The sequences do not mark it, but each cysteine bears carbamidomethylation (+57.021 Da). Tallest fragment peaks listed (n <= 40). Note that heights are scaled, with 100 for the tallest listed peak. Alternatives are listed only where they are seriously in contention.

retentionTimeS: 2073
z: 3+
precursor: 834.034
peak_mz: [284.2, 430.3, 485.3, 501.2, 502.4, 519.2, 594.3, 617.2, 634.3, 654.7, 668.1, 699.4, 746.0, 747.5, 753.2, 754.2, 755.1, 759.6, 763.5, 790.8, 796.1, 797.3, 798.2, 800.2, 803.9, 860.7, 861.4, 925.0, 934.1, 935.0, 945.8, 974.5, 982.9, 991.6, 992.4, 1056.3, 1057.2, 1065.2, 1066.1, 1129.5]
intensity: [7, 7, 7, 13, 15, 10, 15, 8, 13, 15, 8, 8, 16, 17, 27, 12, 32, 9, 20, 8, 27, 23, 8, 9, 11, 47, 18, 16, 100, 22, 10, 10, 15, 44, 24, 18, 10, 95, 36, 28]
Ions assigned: 501.2 = b4-H2O, 519.2 = b4, 634.3 = b5, 654.7 = y11++, 668.1 = y6, 763.5 = y12++, 796.1 = y19+++, 860.7 = y14++, 925.0 = y15-H2O++, 934.1 = y15++, 991.6 = y16++, 1065.2 = y17++, 1129.5 = y18++
Top candidate: NEKFDFGHW(diox)GHCREYTSAAR 35%
Measured neutral mass: 2499.080 Da

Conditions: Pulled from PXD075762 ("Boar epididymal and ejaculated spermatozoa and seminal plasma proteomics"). The sample derives from Sus scrofa domesticus. Proteins were cut into peptides with trypsin. Spectra were acquired by CID fragmentation; the instrument was LTQ Orbitrap Velos. The fragment scans are low resolution (about ±0.5 m/z).